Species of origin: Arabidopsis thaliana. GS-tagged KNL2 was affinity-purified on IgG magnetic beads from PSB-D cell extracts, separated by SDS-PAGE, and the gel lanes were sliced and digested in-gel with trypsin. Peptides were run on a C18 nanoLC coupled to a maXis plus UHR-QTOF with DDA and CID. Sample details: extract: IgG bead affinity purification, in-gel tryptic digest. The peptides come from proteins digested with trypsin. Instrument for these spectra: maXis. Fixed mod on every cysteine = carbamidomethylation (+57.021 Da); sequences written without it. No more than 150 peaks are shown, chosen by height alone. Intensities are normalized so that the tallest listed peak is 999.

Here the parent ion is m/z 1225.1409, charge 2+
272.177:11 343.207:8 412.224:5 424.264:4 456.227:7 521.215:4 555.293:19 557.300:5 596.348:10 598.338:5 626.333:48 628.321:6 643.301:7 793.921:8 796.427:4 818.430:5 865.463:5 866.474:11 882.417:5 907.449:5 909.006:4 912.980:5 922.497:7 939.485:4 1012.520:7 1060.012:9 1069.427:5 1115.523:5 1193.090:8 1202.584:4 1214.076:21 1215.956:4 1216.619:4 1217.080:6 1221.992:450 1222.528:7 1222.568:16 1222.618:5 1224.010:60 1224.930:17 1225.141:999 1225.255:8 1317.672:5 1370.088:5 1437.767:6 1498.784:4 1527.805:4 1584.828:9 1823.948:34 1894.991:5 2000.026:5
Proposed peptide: MPQVVAPAAGPIGFTPM[+15.9949]ATPGVAPR
How sure: highly likely
Elemental formula: C110H177N29O30S2; Mass error: +0.6 ppm; Explained intensity: 63%; Cleavages seen: 10 of 24; Measured neutral mass: 2448.267 Da
Annotated peaks: 1225.141 (precursor^2+), 626.333 (b6), 1823.948 (y19), 555.293 (b5), 272.177 (y2), 596.348 (y6), 1584.828 (y16), 343.207 (y3), 922.497 (b10), 456.227 (b4), 1012.520 (y10), 1437.767 (b15), 1894.991 (y20), 598.338 (a6), 865.463 (b9), 1317.672 (y13), 424.264 (y4-H2O), 1527.805 (y15), 1216.619 (precursor-NH3^2+), 939.485 (y20-NH3^2+)